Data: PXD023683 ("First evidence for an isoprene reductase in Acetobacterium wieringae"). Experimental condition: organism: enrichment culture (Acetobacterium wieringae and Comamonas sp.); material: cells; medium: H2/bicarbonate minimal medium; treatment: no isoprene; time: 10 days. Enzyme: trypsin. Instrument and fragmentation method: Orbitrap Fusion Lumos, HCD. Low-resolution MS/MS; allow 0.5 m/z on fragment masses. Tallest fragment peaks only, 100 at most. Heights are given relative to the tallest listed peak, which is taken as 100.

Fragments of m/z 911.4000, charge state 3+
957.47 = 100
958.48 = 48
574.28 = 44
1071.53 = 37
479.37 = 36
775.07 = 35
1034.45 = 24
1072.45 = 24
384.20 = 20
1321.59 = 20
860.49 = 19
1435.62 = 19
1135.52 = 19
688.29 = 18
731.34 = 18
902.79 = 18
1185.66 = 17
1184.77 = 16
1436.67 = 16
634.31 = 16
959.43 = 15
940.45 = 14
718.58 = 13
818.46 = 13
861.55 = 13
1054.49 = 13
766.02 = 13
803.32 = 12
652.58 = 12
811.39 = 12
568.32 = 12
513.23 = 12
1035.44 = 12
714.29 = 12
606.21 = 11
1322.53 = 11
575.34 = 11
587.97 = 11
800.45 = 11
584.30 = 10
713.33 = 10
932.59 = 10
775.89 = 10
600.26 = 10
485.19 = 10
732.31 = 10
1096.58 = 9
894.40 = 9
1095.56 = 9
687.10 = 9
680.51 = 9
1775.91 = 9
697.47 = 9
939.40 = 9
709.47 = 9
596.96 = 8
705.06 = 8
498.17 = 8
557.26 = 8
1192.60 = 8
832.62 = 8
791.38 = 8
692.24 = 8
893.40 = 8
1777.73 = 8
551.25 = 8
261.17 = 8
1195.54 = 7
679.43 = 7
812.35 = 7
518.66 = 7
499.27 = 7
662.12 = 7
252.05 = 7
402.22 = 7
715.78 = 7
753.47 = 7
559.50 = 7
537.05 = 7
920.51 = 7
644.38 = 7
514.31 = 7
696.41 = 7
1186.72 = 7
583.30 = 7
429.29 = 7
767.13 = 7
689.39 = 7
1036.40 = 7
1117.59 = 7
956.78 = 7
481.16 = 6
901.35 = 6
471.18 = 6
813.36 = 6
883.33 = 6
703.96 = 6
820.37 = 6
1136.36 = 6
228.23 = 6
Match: HNNFSMSTDTGENLLNPGDNPSENK
Estimated confidence: 99%
Modified residues: none
Calculated mass: 2731.1780 Da
Precursor error: +0.1 ppm
Matched intensity: 62%
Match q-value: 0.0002
Precursor neutral mass: 2731.178 Da
Marked peaks: {"y9": 957.47, "y9 M+1": 958.48, "y5": 574.28, "y10": 1071.53, "y9++": 479.37, "b14++": 775.07, "b9": 1034.45, "y10 M+1": 1072.45, "b12": 1321.59, "y8": 860.49, "b13": 1435.62, "b10": 1135.52, "y6": 688.29, "b6": 731.34, "b13 M+1": 1436.67, "y9-NH3": 940.45, "b13++": 718.58, "b7": 818.46, "y8 M+1": 861.55, "y10-NH3": 1054.49, "b14-H2O++": 766.02, "y7": 803.32, "b10++": 568.32, "b4": 513.23, "b9 M+1": 1035.44, "b6-NH3": 714.29, "b12 M+1": 1322.53, "y5 M+1": 575.34, "b7-H2O": 800.45, "b6-H2O": 713.33, "b5": 600.26, "b6 M+1": 732.31, "b16": 1775.91, "y13-H2O++": 697.47, "y9-H2O": 939.40, "b13-H2O++": 709.47, "b11++": 596.96, "y5-NH3": 557.26, "b11": 1192.60, "y2": 261.17, "b2": 252.05, "y7++": 402.22, "b5-NH3": 583.30, "y6 M+1": 689.39, "b8-H2O": 901.35, "b10 M+1": 1136.36}